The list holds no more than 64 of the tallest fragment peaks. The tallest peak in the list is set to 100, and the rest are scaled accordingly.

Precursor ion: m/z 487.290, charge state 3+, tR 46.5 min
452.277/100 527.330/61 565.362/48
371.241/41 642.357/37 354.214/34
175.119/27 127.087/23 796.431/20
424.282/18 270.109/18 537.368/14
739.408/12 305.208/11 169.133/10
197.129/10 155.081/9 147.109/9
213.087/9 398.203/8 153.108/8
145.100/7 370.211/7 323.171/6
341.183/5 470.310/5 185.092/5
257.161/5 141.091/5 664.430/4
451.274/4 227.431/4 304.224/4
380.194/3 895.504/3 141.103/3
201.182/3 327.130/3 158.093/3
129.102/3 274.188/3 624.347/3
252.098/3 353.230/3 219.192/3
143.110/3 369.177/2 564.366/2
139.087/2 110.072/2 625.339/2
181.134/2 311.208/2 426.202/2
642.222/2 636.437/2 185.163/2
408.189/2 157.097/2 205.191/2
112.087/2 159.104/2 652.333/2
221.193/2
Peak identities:
Imm-R-NH3 112.09
GP-CO internal 127.09
VG-CO internal 129.10
GP internal 155.08
VG internal 157.10
y1-NH3 158.09
VP-CO internal 169.13
y1 175.12
PD-CO internal 185.09
VP internal 197.13
PD internal 213.09
y2-NH3 257.16
GPD internal 270.11
y2 274.19
GPDG internal 327.13
y3-H2O 353.23
y3-NH3 354.21
VGPD internal 369.18
y7^2 370.21
y3 371.24
a1 424.28
b1 452.28
y4 470.31
y5 527.33
a2 537.37
b2 565.36
y6-H2O 624.35
y6-NH3 625.34
a3 636.44
y6 642.36
b3 664.43
y7 739.41
y8 796.43
y9 895.50
Putative peptide: (+304.21)-FLVGPDGVPVR (99%)
Modifications: an iTRAQ 8-plex tag on the N-terminus
Calculated monoisotopic mass: 1458.8502 Da
Neutral mass: 1458.848 Da

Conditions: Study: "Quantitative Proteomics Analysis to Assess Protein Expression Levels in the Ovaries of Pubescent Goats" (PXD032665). Sample species: Capra hircus. Recorded for this sample: strain: Anhui white goat; material: ovary; itraq mix: prepubertal and pubertal ovaries. The protease used was trypsin. The measurements were made on Q Exactive HF.